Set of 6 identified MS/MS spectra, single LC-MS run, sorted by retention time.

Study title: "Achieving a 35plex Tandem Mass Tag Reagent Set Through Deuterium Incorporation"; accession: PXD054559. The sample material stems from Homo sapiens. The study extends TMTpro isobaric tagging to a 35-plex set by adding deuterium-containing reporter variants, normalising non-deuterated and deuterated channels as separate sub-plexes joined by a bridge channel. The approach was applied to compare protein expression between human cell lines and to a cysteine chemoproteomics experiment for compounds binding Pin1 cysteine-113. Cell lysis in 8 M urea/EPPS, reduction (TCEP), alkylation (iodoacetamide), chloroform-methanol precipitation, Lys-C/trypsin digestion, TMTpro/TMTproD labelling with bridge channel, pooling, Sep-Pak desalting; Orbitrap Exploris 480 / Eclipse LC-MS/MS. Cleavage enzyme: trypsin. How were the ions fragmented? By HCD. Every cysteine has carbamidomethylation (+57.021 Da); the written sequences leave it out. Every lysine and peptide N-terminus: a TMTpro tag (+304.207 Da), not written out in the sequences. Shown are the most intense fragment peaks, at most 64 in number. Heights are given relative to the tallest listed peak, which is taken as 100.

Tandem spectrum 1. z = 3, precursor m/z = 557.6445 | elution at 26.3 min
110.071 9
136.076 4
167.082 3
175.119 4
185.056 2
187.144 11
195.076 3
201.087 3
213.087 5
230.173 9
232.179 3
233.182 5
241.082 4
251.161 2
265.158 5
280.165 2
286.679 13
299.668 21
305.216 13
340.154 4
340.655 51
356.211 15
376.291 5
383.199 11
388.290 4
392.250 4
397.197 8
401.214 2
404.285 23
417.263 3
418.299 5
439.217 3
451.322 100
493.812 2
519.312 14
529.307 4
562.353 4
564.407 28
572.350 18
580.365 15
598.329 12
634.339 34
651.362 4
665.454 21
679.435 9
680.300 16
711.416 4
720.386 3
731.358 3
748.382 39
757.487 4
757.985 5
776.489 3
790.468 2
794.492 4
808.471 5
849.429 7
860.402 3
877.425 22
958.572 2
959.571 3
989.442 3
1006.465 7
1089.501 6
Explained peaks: intact tag 305.22; a1 376.29; b1 404.29; y1 451.32; b2 519.31; y2 564.41; b3 634.34; y3 665.45; a4 720.39; b4-NH3 731.36; b4 748.38; y4-H2O 776.49; y4 794.49; a5 849.43; b5-NH3 860.40; b5 877.43; b6-NH3 989.44; b6 1006.47; b7-H2O 1089.50
Top candidate: VDDNEETIK
Certainty: 99%
Not ruled out: none found
Modified residues: only the fixed ones | Theoretical neutral mass: 1669.9020 Da | Residues whose order the peaks leave open: none

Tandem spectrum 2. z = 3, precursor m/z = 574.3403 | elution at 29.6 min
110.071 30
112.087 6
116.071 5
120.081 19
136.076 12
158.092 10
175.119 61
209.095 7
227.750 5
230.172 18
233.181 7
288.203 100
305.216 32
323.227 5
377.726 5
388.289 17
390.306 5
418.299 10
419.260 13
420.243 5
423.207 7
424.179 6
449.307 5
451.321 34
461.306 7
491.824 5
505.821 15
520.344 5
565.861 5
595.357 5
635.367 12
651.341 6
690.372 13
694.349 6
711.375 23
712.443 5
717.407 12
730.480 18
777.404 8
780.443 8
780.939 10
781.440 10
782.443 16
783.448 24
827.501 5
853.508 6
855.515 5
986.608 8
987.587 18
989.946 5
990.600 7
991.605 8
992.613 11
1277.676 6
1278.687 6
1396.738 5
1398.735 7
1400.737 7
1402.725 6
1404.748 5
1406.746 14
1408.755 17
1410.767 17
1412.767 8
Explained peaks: imm R-NH3 112.09; y1-NH3 158.09; y1 175.12; y2 288.20; intact tag 305.22; a1 390.31; b1 418.30; b3++ 505.82; y6-NH3 694.35; y6 711.38; b7++ 717.41; b3-H2O 992.61
Top candidate: LCKPPNDLR
Certainty: 95%
Not ruled out: none found
Modified residues: only the fixed ones | Theoretical neutral mass: 1719.9951 Da | Residues whose order the peaks leave open: C2-K3, P4-D7

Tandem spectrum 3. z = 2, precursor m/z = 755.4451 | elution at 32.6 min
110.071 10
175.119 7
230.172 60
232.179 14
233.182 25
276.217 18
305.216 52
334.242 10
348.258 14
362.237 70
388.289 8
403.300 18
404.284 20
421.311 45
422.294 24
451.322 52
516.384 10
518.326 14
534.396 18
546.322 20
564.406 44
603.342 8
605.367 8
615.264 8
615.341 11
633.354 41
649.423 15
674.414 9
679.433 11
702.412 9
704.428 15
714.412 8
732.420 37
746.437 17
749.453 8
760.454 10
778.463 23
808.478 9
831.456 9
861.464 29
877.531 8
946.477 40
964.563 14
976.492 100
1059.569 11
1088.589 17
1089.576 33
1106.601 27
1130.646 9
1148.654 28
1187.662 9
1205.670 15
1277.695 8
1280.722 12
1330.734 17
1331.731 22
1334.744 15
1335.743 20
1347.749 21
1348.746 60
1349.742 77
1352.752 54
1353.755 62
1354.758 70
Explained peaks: intact tag 305.22; b1 404.28; y1 451.32; b2 518.33; b3 605.37; a4 674.41; y3 679.43; b4 702.41; precursor-H2O++ 746.44; y4 808.48; b5 831.46; b7 1059.57; y7-H2O 1088.59; y7-NH3 1089.58; y7 1106.60
Top candidate: VNSPEEVK
Certainty: 90%
Not ruled out: none found
Modified residues: only the fixed ones | Theoretical neutral mass: 1508.8696 Da | Residues whose order the peaks leave open: E6-V7

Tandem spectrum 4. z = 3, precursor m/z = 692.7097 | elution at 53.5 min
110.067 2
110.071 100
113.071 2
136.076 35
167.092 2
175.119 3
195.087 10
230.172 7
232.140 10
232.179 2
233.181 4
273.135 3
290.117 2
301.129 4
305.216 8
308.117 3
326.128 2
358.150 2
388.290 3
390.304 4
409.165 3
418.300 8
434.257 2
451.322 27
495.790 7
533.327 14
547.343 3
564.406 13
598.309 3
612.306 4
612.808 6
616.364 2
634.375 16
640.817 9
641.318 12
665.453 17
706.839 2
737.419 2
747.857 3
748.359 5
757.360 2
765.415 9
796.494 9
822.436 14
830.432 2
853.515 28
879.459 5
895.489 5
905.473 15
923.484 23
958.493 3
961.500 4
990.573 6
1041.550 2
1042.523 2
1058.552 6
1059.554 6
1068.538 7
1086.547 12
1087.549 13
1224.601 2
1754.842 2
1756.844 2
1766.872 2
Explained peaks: imm H 110.07; imm Y 136.08; internal HG-CO 167.09; internal HG 195.09; internal YH-CO 273.14; internal TMG 290.12; internal YH 301.13; intact tag 305.22; internal HGM 326.13; internal YHG 358.15; a1 390.30; b1 418.30; y1 451.32; y6++ 495.79; b2 533.33; y2 564.41; b8++ 612.31; b8++ isotope 612.81; b3-H2O 616.36; b3 634.38; b9++ 640.82; b9++ isotope 641.32; y3 665.45; a4 737.42; b11-H2O++ 747.86; b11-H2O++ isotope 748.36; b4 765.42; y4 796.49; b5 822.44; y5 853.52; a6 895.49; b6-H2O 905.47; b6 923.48; y6 990.57; a7 1058.55; a7 isotope 1059.55; b7-H2O 1068.54; b7 1086.55; b7 isotope 1087.55
Top candidate: IDTMGTYHGMTLK
Certainty: 99%
Not ruled out: none found
Modified residues: only the fixed ones | Theoretical neutral mass: 2075.1041 Da | Residues whose order the peaks leave open: none

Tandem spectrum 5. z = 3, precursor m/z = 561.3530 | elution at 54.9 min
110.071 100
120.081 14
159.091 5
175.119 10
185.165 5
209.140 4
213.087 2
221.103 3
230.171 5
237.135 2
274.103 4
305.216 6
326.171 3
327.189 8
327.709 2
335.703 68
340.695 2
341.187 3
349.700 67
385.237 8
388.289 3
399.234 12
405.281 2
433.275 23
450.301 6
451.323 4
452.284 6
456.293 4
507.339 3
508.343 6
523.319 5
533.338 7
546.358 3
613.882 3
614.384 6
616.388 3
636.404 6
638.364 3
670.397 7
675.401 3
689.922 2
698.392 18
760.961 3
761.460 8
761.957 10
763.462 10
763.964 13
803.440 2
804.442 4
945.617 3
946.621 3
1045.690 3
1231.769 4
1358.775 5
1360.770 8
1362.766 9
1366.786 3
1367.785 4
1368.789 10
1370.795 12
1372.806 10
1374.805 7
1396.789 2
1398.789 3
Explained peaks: imm F 120.08; imm W 159.09; y1 175.12; intact tag 305.22; b1 452.28; y4 456.29; b5++ 613.88; b2 638.36; y6 945.62; y6 isotope 946.62
Top candidate: FWVGKPIAR
Certainty: 90%
Not ruled out: none found
Modified residues: only the fixed ones | Theoretical neutral mass: 1681.0325 Da | Residues whose order the peaks leave open: G4-K5, P6-A8

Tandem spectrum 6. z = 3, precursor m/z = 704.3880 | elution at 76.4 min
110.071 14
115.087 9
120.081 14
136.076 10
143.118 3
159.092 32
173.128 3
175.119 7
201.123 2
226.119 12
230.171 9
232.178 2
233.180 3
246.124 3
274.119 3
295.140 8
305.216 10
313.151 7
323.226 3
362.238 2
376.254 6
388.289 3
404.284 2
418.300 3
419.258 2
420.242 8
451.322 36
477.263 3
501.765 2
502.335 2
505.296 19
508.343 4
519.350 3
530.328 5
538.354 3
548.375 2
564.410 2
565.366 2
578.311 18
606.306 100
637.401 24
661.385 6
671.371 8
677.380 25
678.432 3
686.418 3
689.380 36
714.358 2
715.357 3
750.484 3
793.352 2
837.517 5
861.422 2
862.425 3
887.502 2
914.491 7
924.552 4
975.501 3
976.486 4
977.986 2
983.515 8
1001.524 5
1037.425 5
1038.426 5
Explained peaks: imm W 159.09; internal SPQ-H2O 295.14; intact tag 305.22; internal SPQ 313.15; b1 376.25; y4++ 419.26; y1 451.32; b2 505.30; y2 637.40; a4 661.39; b4-H2O 671.37; b4 689.38; y3 750.48; y4 837.52; b6 914.49; y5 924.55; b7-H2O 983.52; b7 1001.52
Top candidate: AEPSPQSWSSLWK
Certainty: 99%
Not ruled out: none found
Modified residues: only the fixed ones | Theoretical neutral mass: 2110.1344 Da | Residues whose order the peaks leave open: P3-S4, P5-Q6